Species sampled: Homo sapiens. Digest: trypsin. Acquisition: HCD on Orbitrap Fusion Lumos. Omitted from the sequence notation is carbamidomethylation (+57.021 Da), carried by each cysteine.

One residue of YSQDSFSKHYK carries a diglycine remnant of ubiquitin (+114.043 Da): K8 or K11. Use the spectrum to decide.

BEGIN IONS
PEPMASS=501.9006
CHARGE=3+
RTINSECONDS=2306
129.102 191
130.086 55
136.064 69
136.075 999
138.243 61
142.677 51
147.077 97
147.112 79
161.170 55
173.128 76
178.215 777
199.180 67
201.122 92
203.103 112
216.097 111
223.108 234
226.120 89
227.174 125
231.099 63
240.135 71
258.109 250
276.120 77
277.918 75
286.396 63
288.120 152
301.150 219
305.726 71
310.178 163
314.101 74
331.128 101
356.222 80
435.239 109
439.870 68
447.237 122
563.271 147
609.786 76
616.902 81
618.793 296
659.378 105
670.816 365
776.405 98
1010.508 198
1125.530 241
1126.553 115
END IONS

y1 at 147.112, y2 at 310.178 and y3 at 447.237 can be matched with the modification on K8, but not with it on K11. site: K8 | peptide: YSQDSFSK[+114.0429]HYK.

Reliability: 99%
Interpreted peaks:
m/z 136.075: immonium Y
m/z 670.816: y10(2+)
m/z 618.793: y9-17(2+)
m/z 1125.530: y8
m/z 223.108: a2
m/z 1010.508: y7
m/z 129.102: y1-18
m/z 310.178: y2
m/z 563.271: y8(2+)
m/z 447.237: y3
m/z 216.097: internal-SQ
m/z 331.128: internal-SQD
m/z 776.405: y5
m/z 147.077: y2-17(2+)
m/z 147.112: y1
m/z 130.086: y1-17